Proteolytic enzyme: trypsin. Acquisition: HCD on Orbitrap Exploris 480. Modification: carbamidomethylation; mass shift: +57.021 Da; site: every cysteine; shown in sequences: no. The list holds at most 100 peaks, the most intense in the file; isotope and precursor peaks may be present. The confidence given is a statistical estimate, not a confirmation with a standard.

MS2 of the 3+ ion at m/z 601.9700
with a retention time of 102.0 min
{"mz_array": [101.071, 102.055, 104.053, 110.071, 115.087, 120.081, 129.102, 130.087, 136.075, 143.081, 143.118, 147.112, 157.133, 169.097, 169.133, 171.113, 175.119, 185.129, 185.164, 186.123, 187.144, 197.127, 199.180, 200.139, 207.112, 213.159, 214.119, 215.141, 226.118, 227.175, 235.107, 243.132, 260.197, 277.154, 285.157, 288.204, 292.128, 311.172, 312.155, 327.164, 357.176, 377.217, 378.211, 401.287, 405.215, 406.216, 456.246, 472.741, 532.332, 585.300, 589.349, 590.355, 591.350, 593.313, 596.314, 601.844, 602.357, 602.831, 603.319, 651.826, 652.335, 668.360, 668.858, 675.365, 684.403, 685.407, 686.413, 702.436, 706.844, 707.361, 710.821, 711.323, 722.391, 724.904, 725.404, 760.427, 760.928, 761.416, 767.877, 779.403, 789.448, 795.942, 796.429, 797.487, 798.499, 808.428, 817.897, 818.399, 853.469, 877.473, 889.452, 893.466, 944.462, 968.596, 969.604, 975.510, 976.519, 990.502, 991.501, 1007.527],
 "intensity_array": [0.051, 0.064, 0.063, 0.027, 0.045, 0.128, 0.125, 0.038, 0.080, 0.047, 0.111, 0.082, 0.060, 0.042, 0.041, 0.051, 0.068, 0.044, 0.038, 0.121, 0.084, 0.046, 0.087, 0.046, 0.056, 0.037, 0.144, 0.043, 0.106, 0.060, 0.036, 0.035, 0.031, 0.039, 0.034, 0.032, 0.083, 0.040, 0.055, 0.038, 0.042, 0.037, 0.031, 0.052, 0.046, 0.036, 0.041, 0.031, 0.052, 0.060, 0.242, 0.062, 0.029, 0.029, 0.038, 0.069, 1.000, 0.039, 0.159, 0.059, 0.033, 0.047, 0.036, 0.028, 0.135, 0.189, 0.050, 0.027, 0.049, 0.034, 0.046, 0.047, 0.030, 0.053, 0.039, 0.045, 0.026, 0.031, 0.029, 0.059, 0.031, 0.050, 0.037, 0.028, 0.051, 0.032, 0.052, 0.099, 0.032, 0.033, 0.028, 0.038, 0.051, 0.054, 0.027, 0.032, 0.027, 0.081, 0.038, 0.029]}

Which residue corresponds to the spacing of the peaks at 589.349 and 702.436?
The match is leucine or isoleucine (L/I): gap 113.087, residue mass 113.084.

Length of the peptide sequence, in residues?
Residue count: 15.

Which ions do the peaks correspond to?
y1 +R	175.119
y2 +L	288.204
y3 +L	401.287
y4 +M	532.332
y5 +G	589.349
y6 +L	702.436
b2 +IL	227.175
y6-17	685.407
a2	199.180
imm. E	102.055
imm. M	104.053
y5 isotope	590.355
y6-17 isotope	686.413

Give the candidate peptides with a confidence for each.
  ILLCEDDENLGMLLR (prob. 99%)
Likely co-fragmented peptide: SFGLIPEIIGR (2+), giving b2 235.107, b3 292.128, b4 405.215, y6 684.403, y7 797.487